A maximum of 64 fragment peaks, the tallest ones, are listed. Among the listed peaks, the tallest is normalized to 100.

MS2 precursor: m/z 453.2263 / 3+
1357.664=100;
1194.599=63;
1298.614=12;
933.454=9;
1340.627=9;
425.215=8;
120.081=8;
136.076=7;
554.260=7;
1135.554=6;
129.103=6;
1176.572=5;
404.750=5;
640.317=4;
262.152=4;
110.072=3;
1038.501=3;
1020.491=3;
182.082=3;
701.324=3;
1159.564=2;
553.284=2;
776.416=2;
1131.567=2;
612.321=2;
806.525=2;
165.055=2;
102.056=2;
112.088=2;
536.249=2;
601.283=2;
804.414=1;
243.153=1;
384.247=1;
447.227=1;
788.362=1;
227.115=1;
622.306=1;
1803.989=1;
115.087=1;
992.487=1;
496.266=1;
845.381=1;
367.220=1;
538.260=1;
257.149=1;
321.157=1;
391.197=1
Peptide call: RAREGSFESRY
Est. probability: 0.99
Calculated mass: 1356.6535 Da; Precursor error: +2.7 ppm; Bonds covered: 9 of 10; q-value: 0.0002; Neutral mass: 1356.657 Da
Peak assignments:
102.056  immonium E
112.088  immonium R-NH3
120.081  immonium F
136.076  immonium Y
182.082  y_1
257.149  b_4^2+
321.157  y_2-NH3
367.220  b_3-NH3
384.247  b_3
425.215  y_3
447.227  parent-H2O^3+
496.266  b_4-NH3
536.249  y_4-H2O
553.284  b_5-NH3
554.260  y_4
601.283  y_10^2+
640.317  b_6-NH3
701.324  y_5
776.416  a_7
788.362  y_6
804.414  b_7
845.381  y_7
933.454  b_8
992.487  a_9
1020.491  b_9
1159.564  b_10-NH3
1357.664  parent

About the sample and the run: Taxonomy: Homo sapiens. Sample conditions: extract: MHC class I immunoprecipitated peptides. The peptides were analyzed without enzymatic digestion. These spectra were measured on orbitrap.